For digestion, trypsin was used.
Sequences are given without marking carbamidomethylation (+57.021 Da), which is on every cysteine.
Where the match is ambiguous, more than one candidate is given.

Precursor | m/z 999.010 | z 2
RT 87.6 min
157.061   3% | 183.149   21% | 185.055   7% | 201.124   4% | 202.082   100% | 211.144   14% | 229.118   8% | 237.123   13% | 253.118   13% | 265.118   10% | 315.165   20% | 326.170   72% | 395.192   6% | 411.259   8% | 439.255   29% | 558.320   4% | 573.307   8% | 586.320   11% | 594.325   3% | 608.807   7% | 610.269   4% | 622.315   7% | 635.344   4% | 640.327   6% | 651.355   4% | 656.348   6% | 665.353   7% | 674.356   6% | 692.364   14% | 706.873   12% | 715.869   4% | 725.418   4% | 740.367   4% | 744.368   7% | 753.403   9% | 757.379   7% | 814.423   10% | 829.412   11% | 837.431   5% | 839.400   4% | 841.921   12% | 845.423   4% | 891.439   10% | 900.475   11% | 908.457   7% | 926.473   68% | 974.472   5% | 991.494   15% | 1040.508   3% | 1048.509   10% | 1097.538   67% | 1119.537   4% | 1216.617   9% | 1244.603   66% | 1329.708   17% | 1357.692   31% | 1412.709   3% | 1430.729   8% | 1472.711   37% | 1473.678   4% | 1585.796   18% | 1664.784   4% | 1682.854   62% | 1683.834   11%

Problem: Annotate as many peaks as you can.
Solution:
ion	m/z
y2	253.118
y6	635.344
y7	692.364
y8	829.412
y9	926.473
y10	1040.508
y11	1097.538
y12	1244.603
y13	1357.692
y14	1472.711
y15	1585.796
y16	1682.854
y16(2+)	841.921
b2	202.082
b3	315.165
b6	640.327
b7	753.403
b8	900.475
y7-H2O	674.356
y9-H2O	908.457
b2-NH3	185.055
b4-NH3	395.192
b6-H2O	622.315
b15-NH3(2+)	757.379
a7	725.418
internal-LP-CO	183.149
internal-LD-CO	201.124
internal-LP	211.144
internal-LD	229.118
internal-TY-CO	237.123
internal-TY	265.118
internal-PLD	326.170
internal-LPLD	439.255
internal-PLDLF	586.320

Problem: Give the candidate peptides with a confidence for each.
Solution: SNLPLDLFGNPHGPALTYA (confidence 0.99)

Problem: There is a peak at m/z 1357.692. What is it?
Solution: The peak at m/z 1357.692 comes from y13, that is, the last 13 residues (LFGNPHGPALTYA), charge 1+.

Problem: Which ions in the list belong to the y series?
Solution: y2, y6, y7, y8, y9, y10, y11, y12, y13, y14, y15 and y16.

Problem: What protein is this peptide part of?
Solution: Adenosine deaminase domain-containing protein (SMACR_07113, A0A8S8ZWW9), residues 302 to 320.

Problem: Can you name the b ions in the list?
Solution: b2, b3, b6, b7 and b8.